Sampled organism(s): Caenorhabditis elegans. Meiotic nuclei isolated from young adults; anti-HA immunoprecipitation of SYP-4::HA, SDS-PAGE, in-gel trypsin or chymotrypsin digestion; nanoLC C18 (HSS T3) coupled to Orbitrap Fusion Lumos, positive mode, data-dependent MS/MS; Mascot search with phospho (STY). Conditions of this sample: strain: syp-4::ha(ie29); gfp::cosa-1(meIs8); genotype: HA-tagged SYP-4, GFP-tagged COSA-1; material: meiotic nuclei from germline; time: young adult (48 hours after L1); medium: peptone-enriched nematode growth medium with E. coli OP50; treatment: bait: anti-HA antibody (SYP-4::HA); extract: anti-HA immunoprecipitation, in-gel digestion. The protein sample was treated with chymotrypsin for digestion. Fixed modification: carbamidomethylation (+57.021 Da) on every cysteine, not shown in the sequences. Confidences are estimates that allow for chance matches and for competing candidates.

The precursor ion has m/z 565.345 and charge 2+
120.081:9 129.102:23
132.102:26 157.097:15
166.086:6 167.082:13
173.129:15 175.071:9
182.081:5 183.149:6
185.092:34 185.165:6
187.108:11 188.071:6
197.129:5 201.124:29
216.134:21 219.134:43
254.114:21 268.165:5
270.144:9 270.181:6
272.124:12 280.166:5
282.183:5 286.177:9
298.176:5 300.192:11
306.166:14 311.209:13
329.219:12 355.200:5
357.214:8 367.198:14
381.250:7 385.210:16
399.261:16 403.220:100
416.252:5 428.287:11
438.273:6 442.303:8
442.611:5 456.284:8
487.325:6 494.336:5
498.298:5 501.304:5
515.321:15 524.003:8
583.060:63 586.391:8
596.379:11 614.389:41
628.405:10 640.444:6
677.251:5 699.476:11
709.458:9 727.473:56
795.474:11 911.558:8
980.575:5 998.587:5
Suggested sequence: SKISVVLPSSL
Conf.: high
Mods: none; Chemical formula: C51H92N12O16; Theoretical neutral mass: 1128.6754 Da; Share of listed intensity explained: 71%; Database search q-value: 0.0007; Source protein: BIG2 domain-containing protein (npp-12, P91495); Residues: 1464-1474; Measured neutral mass: 1128.675 Da; Peptide ends: one end was not made by the enzyme; Order not shown by the fragments: S1-K2
Labelled peaks:
- 132.102: y1
- 157.097: int. PS-28
- 167.082: int. PS-18
- 175.071: int. SS
- 185.092: int. PS
- 187.108: int. SV
- 201.124: y2-18
- 216.134: b2
- 219.134: y2
- 254.114: int. PSS-18
- 268.165: int. SVV-18
- 272.124: int. PSS
- 280.166: int. LPS-18
- 282.183: int. ISV-18
- 286.177: int. SVV
- 298.176: int. LPS
- 300.192: int. ISV
- 306.166: y3
- 311.209: b3-18
- 329.219: b3
- 385.210: y4-18
- 399.261: int. ISVV
- 403.220: y4
- 416.252: b4
- 428.287: int. KISV
- 456.284: b9^2+
- 487.325: a5
- 498.298: b5-17
- 515.321: b5
- 586.391: a6
- 596.379: b6-18
- 614.389: b6
- 699.476: a7
- 709.458: b7-18
- 727.473: b7
- 911.558: b9
- 980.575: b10-18
- 998.587: b10